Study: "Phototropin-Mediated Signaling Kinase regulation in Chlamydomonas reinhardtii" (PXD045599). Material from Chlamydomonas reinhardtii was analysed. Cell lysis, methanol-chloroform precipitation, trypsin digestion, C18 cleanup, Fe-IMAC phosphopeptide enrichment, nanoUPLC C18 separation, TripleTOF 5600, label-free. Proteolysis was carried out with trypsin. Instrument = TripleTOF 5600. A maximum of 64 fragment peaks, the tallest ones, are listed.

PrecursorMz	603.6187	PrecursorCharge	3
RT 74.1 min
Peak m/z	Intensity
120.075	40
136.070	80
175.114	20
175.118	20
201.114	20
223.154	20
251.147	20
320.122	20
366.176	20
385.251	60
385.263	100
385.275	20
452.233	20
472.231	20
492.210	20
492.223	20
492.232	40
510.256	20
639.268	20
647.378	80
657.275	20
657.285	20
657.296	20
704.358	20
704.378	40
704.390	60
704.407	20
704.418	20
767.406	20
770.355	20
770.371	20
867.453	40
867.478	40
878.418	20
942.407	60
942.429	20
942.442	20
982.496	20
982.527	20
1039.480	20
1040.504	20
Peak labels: y1+ (175.118), y3+ (385.251), y6+ (704.378), y7+ (867.453), y9+ (1039.480), b2+ (251.147), b3+ (366.176), b6+ (657.275), b7+ (770.355), b9+ (942.407), b5-H2O+ (492.223), a2+ (223.154), internal-GFD (320.122)
Proposed peptides:
1) HLDGSM(ox)LGDYGFDPLR (firm)
Chemical formula: C79H117N21O26S
Calculated mass: 1807.8199 Da
Matched intensity: 31%
Cleavages seen: 8 of 15
Protein: Chlorophyll a-b binding protein, chloroplastic (CHLRE_12g508750v5, A8IKC8)
Precursor neutral mass: 1807.834 Da
Order not shown by the fragments: H1-L2, G4-M6, G8-D9, G11-D13, P14-L15